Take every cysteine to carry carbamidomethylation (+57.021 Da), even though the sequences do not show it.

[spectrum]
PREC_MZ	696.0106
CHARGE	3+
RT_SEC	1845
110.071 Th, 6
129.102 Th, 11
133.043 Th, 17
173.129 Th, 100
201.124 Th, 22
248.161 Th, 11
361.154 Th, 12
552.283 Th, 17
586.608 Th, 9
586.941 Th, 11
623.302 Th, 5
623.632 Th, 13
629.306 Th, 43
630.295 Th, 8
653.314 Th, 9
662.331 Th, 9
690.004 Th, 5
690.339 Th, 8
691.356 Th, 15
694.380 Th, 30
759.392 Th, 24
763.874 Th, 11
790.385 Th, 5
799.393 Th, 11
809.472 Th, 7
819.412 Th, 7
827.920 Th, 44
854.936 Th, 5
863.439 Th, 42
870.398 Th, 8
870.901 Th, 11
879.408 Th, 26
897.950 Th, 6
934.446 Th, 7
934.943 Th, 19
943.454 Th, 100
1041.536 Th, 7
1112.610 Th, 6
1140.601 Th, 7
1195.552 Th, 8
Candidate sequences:
1. TVCAHEELLRADLCRDK - 90%
Elemental formula: C85H144N28O29S2
Calculated mass: 2085.0095 Da
Explained intensity: 68%
Backbone bonds with an ion: 6 of 16
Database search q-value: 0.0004
Residues the ladder does not order: E6-D12, L13-K17
Peak labels:
ion	m/z
immonium H	110.071
y1-H2O	129.102
immonium C(cam)	133.043
a2	173.129
b2	201.124
b3	361.154
y15^3+	629.306
y16^3+	662.331
prec-H2O^3+	690.004
prec-NH3^3+	690.339
y5	691.356
y12^2+	759.392
y13-NH3^2+	819.412
y13^2+	827.920
y14^2+	863.439
y15-H2O^2+	934.446
y15-NH3^2+	934.943
y15^2+	943.454

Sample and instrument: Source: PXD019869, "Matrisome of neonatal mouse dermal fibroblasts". Sample source (organism): Mus musculus. Enzymatic digestion was performed using trypsin. Acquired on LTQ Orbitrap Velos.